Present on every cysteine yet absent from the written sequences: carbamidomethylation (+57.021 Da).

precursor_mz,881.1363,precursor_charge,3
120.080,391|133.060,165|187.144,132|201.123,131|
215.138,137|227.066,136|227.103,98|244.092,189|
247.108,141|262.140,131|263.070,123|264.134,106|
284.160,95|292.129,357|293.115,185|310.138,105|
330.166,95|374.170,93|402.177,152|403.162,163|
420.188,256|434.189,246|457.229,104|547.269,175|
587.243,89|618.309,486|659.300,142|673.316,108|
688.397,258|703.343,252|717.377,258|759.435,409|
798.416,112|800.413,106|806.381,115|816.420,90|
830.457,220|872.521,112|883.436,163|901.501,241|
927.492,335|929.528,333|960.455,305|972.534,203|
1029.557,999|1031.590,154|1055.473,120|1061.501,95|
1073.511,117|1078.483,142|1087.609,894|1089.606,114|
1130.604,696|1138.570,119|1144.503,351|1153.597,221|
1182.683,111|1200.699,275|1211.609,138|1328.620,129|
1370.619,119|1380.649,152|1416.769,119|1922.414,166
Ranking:
1. TLDEVNELDDIAIIGTGLASLDVVR	90%
Modified residues: none | Elemental formula: C114H193N29O42 | Error: +0.5 ppm | Cleavages seen: 9 of 24
Ion assignments: 688.397 -> y6 | 759.435 -> y7 | 872.521 -> y8 | 1087.609 -> y11 | 1200.699 -> y12 | 215.138 -> b2 | 330.166 -> b3 | 1144.503 -> b10 | 1328.620 -> b12 | 1182.683 -> y12-18 | 187.144 -> a2 | 457.229 -> int. LDEV

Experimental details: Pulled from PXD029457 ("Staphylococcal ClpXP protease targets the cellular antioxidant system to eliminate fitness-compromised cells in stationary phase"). The sample is from Staphylococcus aureus. Digestion of the proteins employed trypsin. The experiment used Orbitrap Fusion Lumos as its mass spectrometer.